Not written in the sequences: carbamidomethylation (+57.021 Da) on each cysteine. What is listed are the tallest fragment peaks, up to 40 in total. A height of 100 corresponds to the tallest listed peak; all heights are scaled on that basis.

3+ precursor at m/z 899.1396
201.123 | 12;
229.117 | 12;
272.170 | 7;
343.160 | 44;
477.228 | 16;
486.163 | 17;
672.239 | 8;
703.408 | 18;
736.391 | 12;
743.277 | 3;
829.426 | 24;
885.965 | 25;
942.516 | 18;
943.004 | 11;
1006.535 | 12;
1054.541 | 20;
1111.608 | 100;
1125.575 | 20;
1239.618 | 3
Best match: DLNMPIQIIGEPTVRAEDGLALSSR 0.90
Mods: none
Chemical formula: C115H195N33O39S
Calculated mass: 2694.4011 Da
Mass error: -1.5 ppm
Backbone bonds with an ion: 9 of 24
Protein: Pantothenate synthetase (panC, Q88DW8)
Measured neutral mass: 2694.397 Da
Matched peaks:
201.123 | 12 (a2);
229.117 | 12 (b2);
272.170 | 7 (?);
343.160 | 44 (b3);
477.228 | 16 (?);
486.163 | 17 (?);
672.239 | 8 (?);
703.408 | 18 (y7);
736.391 | 12 (y14²⁺);
743.277 | 3 (?);
829.426 | 24 (y16²⁺);
885.965 | 25 (y17²⁺);
942.516 | 18 (y18²⁺);
943.004 | 11 (?);
1006.535 | 12 (y19²⁺);
1054.541 | 20 (?);
1111.608 | 100 (y21²⁺);
1125.575 | 20 (?);
1239.618 | 3 (?)

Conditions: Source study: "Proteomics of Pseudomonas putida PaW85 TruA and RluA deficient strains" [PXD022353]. The sample under study is from Pseudomonas putida KT2440. The digestion used trypsin. Instrument for these spectra: LTQ Orbitrap XL.